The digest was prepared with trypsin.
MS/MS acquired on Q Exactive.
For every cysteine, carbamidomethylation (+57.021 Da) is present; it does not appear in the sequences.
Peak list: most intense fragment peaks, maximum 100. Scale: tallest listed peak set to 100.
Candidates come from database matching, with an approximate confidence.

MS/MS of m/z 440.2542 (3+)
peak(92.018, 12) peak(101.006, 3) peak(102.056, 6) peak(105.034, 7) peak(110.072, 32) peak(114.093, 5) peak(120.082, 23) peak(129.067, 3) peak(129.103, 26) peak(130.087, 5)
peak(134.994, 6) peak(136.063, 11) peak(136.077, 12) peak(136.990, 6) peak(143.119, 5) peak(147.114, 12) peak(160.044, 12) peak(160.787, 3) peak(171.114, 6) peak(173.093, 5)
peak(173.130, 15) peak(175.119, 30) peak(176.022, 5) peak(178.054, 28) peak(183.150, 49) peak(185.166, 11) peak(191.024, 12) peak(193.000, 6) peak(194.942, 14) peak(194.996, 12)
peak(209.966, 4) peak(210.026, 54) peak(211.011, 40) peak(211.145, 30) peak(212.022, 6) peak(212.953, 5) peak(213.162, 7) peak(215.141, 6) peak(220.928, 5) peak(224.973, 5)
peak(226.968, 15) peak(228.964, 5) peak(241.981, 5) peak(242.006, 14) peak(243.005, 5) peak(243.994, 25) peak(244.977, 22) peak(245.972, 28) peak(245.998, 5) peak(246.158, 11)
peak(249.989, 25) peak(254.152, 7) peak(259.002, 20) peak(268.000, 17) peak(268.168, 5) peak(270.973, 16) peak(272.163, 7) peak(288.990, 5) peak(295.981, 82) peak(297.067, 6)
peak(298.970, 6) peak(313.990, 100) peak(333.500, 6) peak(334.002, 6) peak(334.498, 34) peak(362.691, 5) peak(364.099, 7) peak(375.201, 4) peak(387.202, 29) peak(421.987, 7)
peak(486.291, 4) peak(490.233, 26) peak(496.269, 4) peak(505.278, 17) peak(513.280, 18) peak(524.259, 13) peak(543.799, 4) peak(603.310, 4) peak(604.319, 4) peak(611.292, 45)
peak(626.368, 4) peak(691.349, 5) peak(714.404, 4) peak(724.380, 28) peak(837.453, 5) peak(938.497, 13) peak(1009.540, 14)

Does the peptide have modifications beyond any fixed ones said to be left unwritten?
The answer is no.

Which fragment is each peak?
175.119 [y(1)], 387.202 [y(3)], 524.259 [y(4)], 611.292 [y(5)], 724.380 [y(6)], 362.691 [y(6)^2], 837.453 [y(7)], 938.497 [y(8)], 1009.540 [y(9)], 505.278 [y(9)^2], 211.145 [b(2)], 496.269 [y(9)-H2O^2], 183.150 [a(2)], 254.152 [int VAT-H2O], 272.163 [int VAT], 110.072 [immonium H]

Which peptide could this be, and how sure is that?
PLVATLISHPDR
Confidence in the match: 98%

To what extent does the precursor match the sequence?
Calc. m/z 440.2541, error +0.2 ppm.

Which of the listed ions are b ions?
b2.